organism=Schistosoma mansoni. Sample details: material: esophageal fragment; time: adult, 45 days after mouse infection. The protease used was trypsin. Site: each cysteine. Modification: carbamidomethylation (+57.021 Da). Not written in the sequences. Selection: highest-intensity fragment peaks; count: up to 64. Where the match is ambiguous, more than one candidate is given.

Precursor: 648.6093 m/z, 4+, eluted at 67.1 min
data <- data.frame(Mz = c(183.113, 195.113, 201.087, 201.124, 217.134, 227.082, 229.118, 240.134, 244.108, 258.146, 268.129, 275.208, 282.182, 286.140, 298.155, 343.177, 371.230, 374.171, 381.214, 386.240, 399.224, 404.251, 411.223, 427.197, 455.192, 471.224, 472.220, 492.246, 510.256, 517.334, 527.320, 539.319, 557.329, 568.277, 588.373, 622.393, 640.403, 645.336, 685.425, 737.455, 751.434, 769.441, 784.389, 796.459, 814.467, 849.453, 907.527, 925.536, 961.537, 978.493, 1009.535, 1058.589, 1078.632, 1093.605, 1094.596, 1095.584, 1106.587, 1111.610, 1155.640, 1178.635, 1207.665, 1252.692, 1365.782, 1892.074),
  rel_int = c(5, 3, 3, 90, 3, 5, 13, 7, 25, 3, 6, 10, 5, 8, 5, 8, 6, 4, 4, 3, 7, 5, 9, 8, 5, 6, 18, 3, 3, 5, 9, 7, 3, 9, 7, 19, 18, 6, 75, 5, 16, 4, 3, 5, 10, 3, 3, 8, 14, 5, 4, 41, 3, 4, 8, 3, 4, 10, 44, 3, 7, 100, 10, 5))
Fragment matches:
y2: 275.208
y3: 404.251
y4: 517.334
y5: 588.373
y6: 685.425
y7: 814.467
y8: 961.537
y9: 1058.589
y10: 1155.640
y11: 1252.692
y12: 1365.782
y17: 1892.074
b2: 229.118
b4: 472.220
b20++: 1094.596
y3-H2O: 386.240
y7-H2O: 796.459
y7-NH3++: 399.224
a2: 201.124
PP internal: 195.113
EK-H2O internal: 240.134
WG internal: 244.108
EK internal: 258.146
GVE-H2O internal: 268.129
PAI internal: 282.182
GVE internal: 286.140
WGV internal: 343.177
IEK internal: 371.230
PFE internal: 374.171
EPAI internal: 411.223
PPFE internal: 471.224
PSTIK internal: 527.320
PAIEK internal: 539.319
PPPFE internal: 568.277
PSTIKL internal: 640.403
First choice: DIWGVEPSTIKLPPPFEPAIEKK 0.98
Modifications: none | Formula: C123H191N27O34 | Monoisotopic mass: 2590.4047 Da | Mass error: +1.3 ppm | Explained intensity: 79% | Backbone bonds with an ion: 14 of 22 | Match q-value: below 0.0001 | From protein: Alpha-1,4 glucan phosphorylase (A0A3Q0KNL7) | Protein positions: 819-841 | Neutral mass: 2590.408 Da | Order not fixed by the main ion series: D1-I2, W3-G4, V5-E6, P7-K11